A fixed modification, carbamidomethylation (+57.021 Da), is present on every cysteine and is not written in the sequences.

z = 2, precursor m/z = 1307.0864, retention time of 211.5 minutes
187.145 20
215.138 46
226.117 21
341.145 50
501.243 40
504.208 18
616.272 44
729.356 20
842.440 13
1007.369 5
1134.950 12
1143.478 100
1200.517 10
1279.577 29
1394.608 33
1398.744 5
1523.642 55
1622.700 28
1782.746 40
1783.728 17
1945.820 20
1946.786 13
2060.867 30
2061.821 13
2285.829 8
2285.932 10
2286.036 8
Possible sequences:
1. TLLPQDYCVEDCNYLLDYYR - 0.99
Backbone bonds with an ion: 12 of 19; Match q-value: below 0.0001; Protein match: Gamma-glutamylputrescine oxidase (puuB, Q88K44); Protein positions: 271-290; Precursor neutral mass: 2612.158 Da
Identified fragments: {"187.145": "a2", "215.138": "b2", "226.117": "internal PQ", "341.145": "internal PQD", "501.243": "y3", "504.208": "internal PQDY", "616.272": "y4", "729.356": "y5", "842.440": "y6", "1134.950": "y17-NH3++", "1143.478": "y17++", "1279.577": "y9", "1394.608": "y10", "1523.642": "y11", "1622.700": "y12", "1782.746": "y13", "1945.820": "y14", "2285.932": "y17"}

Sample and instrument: The sample derives from Pseudomonas putida KT2440. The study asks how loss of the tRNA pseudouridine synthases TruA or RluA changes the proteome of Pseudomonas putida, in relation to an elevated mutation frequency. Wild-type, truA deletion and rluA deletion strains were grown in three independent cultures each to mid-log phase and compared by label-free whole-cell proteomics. Sample conditions: strain: PaW85 (KT2440 isogenic); material: whole cells; genotype: rluA deletion; medium: M9 glucose + casamino acids; time: mid-log phase. For digestion, trypsin was used. Source instrument: LTQ Orbitrap XL.